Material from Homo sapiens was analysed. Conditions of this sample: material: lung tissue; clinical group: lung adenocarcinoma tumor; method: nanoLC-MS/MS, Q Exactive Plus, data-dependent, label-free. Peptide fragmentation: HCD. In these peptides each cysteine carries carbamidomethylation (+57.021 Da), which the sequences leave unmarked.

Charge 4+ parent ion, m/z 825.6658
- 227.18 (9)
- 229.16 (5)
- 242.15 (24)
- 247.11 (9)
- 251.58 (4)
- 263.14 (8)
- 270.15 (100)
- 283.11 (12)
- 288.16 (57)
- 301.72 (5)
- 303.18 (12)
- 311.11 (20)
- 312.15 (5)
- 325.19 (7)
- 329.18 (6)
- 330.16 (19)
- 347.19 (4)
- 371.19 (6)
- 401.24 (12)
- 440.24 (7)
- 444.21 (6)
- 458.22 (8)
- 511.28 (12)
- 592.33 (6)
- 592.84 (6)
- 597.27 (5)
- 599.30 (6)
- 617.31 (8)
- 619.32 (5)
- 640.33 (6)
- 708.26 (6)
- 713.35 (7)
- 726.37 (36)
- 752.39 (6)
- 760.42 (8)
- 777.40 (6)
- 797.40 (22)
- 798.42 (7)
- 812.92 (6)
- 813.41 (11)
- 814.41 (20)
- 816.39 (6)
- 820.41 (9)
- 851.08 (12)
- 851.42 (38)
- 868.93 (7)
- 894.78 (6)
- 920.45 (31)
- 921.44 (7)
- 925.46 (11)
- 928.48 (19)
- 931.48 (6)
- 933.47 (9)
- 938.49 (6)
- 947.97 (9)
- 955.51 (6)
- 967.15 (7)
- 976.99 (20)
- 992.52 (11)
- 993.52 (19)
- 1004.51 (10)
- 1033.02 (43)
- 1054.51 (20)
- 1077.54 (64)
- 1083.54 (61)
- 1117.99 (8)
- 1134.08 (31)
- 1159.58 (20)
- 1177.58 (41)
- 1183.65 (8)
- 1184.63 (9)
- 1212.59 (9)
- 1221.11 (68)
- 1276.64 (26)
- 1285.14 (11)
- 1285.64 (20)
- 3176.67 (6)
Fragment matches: {"303.18": "y3 +GAR", "440.24": "y4 +H", "511.28": "y5 +A", "726.37": "y7 +SQ", "797.40": "y8 +A", "925.46": "y9 +Q", "1054.51": "y10 +E", "713.35": "y13^2 +EEL", "777.40": "y14^2 +K", "812.92": "y15^2 +A", "920.45": "y17^2 +SQ", "976.99": "y18^2 +L", "1077.54": "y20^2 +SN", "1134.08": "y21^2 +I", "1177.58": "y22^2 +S", "1221.11": "y23^2 +S", "814.41": "y23^3", "1285.14": "y24^2 +Q", "894.78": "y25^3 +L", "1004.51": "y28^3 +ITD", "288.16": "b3 +SSL", "401.24": "b4 +I", "617.31": "b6 +TD", "1212.59": "y23-NH3^2", "1276.64": "y24-NH3^2", "270.15": "b3-H2O", "599.30": "b6-H2O", "928.48": "b18-H2O^2", "993.52": "b19-NH3^2", "227.18": "LI internal", "242.15": "LQ internal", "312.15": "ITD-H2O internal", "329.18": "LQS internal", "330.16": "ITD internal", "371.19": "LEQ internal", "444.21": "DLQS internal", "458.22": "TDLQ internal", "813.41": "y15^2 iso1", "1285.64": "y24^2 iso1"}
Assignment: SSLITDLQSSISNLSQAKEELEQASQAHGAR selected as M+1
Reliability: 0.70
Other possibilities: SSLITDLQ[Deamidated]SSISNLSQAKEELEQASQAHGAR (0.20)